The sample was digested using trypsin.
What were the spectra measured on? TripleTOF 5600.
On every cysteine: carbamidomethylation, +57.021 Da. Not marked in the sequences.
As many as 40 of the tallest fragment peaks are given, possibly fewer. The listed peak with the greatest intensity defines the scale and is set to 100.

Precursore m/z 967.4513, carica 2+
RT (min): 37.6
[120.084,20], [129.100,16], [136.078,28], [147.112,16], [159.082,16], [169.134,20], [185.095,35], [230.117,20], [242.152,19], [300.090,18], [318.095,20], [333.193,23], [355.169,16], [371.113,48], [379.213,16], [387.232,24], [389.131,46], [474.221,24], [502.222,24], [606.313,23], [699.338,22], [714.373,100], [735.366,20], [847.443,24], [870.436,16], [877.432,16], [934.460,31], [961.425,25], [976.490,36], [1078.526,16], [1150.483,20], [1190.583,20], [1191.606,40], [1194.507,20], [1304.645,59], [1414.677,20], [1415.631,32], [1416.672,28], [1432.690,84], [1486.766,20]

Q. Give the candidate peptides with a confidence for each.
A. DDSAIQNDVELQSWWK
Estimated confidence: 99%

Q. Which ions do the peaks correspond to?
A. 1432.69: y11; 1304.65: y10; 371.11: b4-H2O; 389.13: b4; 976.49: y7; 1415.63: b13; 474.22: a5; 502.22: b5; 847.44: y6; 606.31: y4; 333.19: y2; 1190.58: y9; 318.10: b3; 1414.68: y11-H2O; 242.15: internal IQ; 147.11: y1

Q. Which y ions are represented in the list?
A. y1, y2, y4, y6, y7, y9, y10 and y11.

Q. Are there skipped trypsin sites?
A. It has none.

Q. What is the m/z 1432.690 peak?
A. Identity of m/z 1432.690: y11 - the last 11 residues (QNDVELQSWWK), charge 1+.